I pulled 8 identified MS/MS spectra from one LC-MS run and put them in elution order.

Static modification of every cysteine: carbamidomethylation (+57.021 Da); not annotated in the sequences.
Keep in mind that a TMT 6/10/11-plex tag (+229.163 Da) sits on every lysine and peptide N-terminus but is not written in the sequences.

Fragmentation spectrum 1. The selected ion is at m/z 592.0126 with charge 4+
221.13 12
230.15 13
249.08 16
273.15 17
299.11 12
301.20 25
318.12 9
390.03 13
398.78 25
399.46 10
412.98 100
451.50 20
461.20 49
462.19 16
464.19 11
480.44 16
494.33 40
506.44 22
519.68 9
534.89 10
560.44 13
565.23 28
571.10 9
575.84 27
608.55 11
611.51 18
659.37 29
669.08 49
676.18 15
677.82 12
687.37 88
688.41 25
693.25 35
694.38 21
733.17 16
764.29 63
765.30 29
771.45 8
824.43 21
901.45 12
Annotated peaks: 412.98 [b5 2+], 687.37 [b4], 764.29 [y6], 461.20 [b2], 669.08 [b9 2+], 494.33 [b6 2+], 693.25 [y5], 765.30 [y6 isotope], 659.37 [a4], 565.23 [y4], 575.84 [b7 2+], 688.41 [b4 isotope], 301.20 [b1], 824.43 [b5], 694.38 [y5 isotope], 611.51 [b8 2+], 273.15 [a1], 462.19 [b2 isotope], 901.45 [y7], 464.19 [y3], 608.55 [y10 2+], 534.89 [b11 3+], 771.45 [y12 2+]
Ranked matches:
1) ACPEHYYADQHAQTCER - 0.99
Modifications: only the fixed ones
Explained intensity: 75%
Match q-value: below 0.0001
Source protein: Proprotein convertase subtilisin/kexin type 5 (Pcsk5, Q04592)
Order taken from the database: P3-E4, C15-R17

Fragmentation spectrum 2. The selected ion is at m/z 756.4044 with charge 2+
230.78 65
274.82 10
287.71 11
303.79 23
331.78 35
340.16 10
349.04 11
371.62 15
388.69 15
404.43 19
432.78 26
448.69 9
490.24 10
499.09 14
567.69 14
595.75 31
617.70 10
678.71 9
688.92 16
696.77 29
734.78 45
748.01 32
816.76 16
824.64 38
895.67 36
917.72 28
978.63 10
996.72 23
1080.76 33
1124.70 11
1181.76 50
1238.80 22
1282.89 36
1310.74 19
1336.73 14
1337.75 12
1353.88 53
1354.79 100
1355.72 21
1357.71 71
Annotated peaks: 1181.76 [y10], 824.64 [b5], 895.67 [b6], 1080.76 [y9], 696.77 [b4], 917.72 [y8], 996.72 [b7], 1238.80 [b9], 404.43 [a2], 816.76 [y7], 1124.70 [b8], 617.70 [y5], 978.63 [b7-H2O]
Ranked matches:
1) TTYTQATQNVR - 0.99
Modifications: only the fixed ones
Explained intensity: 31%
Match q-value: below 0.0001
Order taken from the database: V10-R11

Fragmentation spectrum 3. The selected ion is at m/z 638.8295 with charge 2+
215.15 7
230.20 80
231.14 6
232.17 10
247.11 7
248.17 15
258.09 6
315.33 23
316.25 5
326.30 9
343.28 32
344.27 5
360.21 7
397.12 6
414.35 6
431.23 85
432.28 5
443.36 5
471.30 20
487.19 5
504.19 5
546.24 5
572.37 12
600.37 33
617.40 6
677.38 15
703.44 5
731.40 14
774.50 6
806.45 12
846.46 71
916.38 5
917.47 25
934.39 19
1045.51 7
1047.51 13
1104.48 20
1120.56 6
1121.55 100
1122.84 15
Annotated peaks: 431.23 [y4], 846.46 [b5], 600.37 [b3], 343.28 [b1], 917.47 [b6], 315.33 [a1], 471.30 [b2], 934.39 [y8], 677.38 [y6], 731.40 [b4], 572.37 [a3], 806.45 [y7], 232.17 [y2], 215.15 [y2-NH3], 360.21 [y3], 1045.51 [b7], 414.35 [y4-NH3], 546.24 [y5], 703.44 [a4], 432.28 [y4 isotope], 916.38 [y8-H2O], 443.36 [a2]
Ranked matches:
1) LQEMDAQGR - 0.99
Modifications: only the fixed ones
Explained intensity: 57%
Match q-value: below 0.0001
Source protein: Epidermal growth factor receptor kinase substrate 8-like protein 3 (Eps8l3, Q91WL0)
Order taken from the database: G8-R9

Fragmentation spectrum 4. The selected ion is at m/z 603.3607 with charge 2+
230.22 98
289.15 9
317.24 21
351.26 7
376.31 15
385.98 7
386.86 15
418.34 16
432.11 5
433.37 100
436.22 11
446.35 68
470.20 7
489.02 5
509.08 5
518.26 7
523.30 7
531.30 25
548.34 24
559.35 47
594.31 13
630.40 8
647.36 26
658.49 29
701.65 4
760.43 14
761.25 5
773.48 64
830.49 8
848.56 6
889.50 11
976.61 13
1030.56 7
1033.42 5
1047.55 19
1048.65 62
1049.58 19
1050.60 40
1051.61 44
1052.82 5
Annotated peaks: 433.37 [y2], 446.35 [b2], 773.48 [b5], 559.35 [b3], 658.49 [b4], 647.36 [y4], 531.30 [a3 or y3-NH3], 548.34 [y3], 317.24 [b1], 418.34 [a2], 376.31 [y1], 760.43 [y5], 594.31 [prec-H2O 2+], 889.50 [y6], 289.15 [a1], 830.49 [b6], 761.25 [y5 isotope]
Ranked matches:
1) SEIVDGK - 0.99
Modifications: only the fixed ones
Explained intensity: 55%
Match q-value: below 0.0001
Source protein: Beta-mannosidase (Manba, Q8K2I4)
Order taken from the database: none

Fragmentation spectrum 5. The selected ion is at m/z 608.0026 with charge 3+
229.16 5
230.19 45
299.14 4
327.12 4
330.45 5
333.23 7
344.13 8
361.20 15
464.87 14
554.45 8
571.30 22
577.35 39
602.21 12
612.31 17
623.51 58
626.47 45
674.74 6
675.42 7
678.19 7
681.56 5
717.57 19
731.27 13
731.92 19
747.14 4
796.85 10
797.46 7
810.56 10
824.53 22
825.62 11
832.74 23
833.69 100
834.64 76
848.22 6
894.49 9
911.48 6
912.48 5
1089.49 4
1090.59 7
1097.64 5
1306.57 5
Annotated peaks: 623.51 [y8 2+], 626.47 [b7 2+], 577.35 [b3], 824.53 [b10 2+], 571.30 [y4], 361.20 [y2 or b1], 464.87 [y5 2+], 731.27 [y10 2+ or b9 2+], 602.21 [prec-H2O 3+], 894.49 [b6], 344.13 [y2-NH3], 333.23 [a1], 678.19 [b4], 911.48 [y5-NH3], 674.74 [b8 2+]
Ranked matches:
1) MTDTSEKPLWR - 0.99
Modifications: only the fixed ones
Explained intensity: 41%
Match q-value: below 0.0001
Source protein: Sodium/glucose cotransporter 1 (Slc5a1, Q8C3K6)
Order taken from the database: M1-D3, S5-E6, L9-W10

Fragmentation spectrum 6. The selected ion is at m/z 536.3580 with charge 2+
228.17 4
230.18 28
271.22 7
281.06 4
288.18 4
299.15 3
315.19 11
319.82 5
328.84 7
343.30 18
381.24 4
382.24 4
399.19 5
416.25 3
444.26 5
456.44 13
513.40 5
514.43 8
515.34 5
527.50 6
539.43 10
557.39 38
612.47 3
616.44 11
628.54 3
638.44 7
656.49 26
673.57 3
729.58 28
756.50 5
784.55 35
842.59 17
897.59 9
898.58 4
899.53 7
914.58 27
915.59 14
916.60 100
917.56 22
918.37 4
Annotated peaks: 557.39 [b3], 784.55 [b5], 729.58 [y6], 656.49 [b4], 343.30 [b1], 456.44 [b2], 315.19 [a1], 616.44 [y5], 539.43 [b3-H2O], 897.59 [b6], 271.22 [y2-NH3], 638.44 [b4-H2O], 527.50 [prec-H2O 2+], 399.19 [y3-NH3], 898.58 [b6 isotope], 288.18 [y2], 628.54 [a4], 416.25 [y3]
Ranked matches:
1) LLTVQLR - 0.99
Modifications: only the fixed ones
Explained intensity: 45%
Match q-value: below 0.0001
Source protein: Apoptosis-associated speck-like protein containing a CARD (Pycard, Q9EPB4)
Order taken from the database: none

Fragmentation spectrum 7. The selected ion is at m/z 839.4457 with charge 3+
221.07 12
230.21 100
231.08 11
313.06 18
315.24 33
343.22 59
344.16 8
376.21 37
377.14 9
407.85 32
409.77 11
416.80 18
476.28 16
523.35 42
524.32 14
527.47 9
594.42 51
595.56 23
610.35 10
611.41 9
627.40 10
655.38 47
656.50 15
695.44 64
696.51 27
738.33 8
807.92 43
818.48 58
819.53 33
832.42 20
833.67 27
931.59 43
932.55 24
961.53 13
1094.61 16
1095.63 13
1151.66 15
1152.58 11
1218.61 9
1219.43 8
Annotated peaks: 695.44 [y4], 343.22 [b1], 818.48 [b5], 594.42 [y3], 655.38 [b4], 931.59 [b6 or y14 2+], 523.35 [y2], 376.21 [y1], 315.24 [a1], 819.53 [b5 isotope], 833.67 [prec-H2O 3+], 696.51 [y4 isotope], 595.56 [y3 isotope], 832.42 [y5], 416.80 [y5 2+], 1094.61 [b7], 1151.66 [b8], 656.50 [b4 isotope], 524.32 [y2 isotope], 1095.63 [b7 isotope], 961.53 [y6], 1152.58 [b8 isotope], 409.77 [b5 2+], 627.40 [a4], 1218.61 [y9], 527.47 [b3], 377.14 [y1 isotope], 1219.43 [y9 isotope]
Ranked matches:
1) LPSQYLYGFGEAEHTAFK - 0.99
Modifications: only the fixed ones
Explained intensity: 72%
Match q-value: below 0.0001
Source protein: Sucrase-isomaltase, intestinal (Sis, F8VQM5)
Order taken from the database: P2-S3, L6-Y7, G10-A12

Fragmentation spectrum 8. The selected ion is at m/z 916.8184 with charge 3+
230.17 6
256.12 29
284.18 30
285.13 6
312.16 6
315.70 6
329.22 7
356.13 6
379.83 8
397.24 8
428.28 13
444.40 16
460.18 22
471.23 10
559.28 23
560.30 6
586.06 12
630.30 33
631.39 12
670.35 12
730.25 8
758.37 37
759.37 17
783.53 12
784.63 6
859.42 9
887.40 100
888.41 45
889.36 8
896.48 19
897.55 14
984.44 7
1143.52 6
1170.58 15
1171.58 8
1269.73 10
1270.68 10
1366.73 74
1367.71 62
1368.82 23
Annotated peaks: 887.40 [b6], 1366.73 [y13], 1367.71 [y13 isotope], 888.41 [b6 isotope], 758.37 [b5], 630.30 [b4], 559.28 [b3], 460.18 [b2], 896.48 [y8], 759.37 [b5 isotope], 444.40 [b6 2+], 1170.58 [b8], 897.55 [y8 isotope], 428.28 [y4], 670.35 [y6], 631.39 [b4 isotope], 783.53 [y7], 586.06 [b8 2+], 1269.73 [y12], 859.42 [a6], 1171.58 [b8 isotope], 379.83 [b5 2+], 984.44 [b7], 329.22 [y3], 560.30 [b3 isotope], 315.70 [b4 2+], 312.16 [y3-NH3], 784.63 [y7 isotope]
Ranked matches:
1) DDVAQEPWLVPGSNDLLLEVGPR - 0.99
Modifications: only the fixed ones
Explained intensity: 80%
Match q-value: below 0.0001
Source protein: Phosphoribosylformylglycinamidine synthase (Pfas, Q5SUR0)
Order taken from the database: D1-D2, L9-V10, G12-D15, L18-E19, G21-R23

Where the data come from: The analysed material came from Mus musculus. Enzyme used for proteolysis: trypsin. Which instrument? Orbitrap Eclipse. The fragment scans are low resolution (about ±0.5 m/z).